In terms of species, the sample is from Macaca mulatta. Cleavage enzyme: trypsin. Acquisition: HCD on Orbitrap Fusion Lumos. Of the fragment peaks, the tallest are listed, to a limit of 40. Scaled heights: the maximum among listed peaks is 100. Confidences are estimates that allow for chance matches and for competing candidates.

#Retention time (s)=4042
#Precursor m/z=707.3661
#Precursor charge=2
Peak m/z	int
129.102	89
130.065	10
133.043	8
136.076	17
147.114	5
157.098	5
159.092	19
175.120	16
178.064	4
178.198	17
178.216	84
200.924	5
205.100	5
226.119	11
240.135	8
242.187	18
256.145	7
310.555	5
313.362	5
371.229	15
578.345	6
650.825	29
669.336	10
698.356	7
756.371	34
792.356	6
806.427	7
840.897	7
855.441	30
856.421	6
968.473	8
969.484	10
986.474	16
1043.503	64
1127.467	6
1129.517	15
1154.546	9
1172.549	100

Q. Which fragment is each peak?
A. 136.076 imm Y, 175.120 y1, 242.187 b2, 371.229 b3, 650.825 y11++, 669.336 y5, 698.356 prec-H2O++, 756.371 y6, 855.441 y7, 968.473 y8-H2O, 986.474 y8, 1043.503 y9, 1154.546 y10-H2O, 1172.549 y10

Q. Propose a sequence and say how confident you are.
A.
1) LKEGMVSIMSYR 99%

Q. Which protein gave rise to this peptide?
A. Complement C5 (C5, F7GHV1), residues 1049 to 1060; it is shared, with other genes numbering 1.